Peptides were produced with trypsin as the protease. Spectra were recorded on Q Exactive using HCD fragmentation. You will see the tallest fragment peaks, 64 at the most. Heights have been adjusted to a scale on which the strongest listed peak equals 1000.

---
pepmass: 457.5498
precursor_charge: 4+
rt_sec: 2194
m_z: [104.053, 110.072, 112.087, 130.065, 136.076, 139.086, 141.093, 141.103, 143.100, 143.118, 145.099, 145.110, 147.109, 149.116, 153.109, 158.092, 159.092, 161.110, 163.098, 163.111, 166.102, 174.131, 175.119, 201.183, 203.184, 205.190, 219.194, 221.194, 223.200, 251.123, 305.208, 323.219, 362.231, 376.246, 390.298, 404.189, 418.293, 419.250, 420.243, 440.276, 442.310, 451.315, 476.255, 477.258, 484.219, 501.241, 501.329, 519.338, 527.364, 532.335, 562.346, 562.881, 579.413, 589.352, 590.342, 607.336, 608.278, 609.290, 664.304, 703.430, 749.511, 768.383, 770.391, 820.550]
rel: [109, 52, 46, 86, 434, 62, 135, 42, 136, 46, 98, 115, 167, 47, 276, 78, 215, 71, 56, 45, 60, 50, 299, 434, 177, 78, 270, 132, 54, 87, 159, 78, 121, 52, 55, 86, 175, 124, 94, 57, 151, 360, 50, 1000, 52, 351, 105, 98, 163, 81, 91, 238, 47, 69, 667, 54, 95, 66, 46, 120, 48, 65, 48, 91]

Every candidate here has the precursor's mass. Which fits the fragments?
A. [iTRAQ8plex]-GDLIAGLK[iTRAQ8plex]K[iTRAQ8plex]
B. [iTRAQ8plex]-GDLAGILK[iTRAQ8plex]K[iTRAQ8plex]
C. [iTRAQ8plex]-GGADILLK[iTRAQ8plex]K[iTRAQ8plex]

Which one? A, [iTRAQ8plex]-GDLIAGLK[iTRAQ8plex]K[iTRAQ8plex].

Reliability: 0.99
Assigned peaks:
477.258  b2
590.342  b3
451.315  y1
562.881  y5^2
527.364  y4^2
305.208  whole tag
442.310  y2^2
362.231  b1
703.430  b4
562.346  a3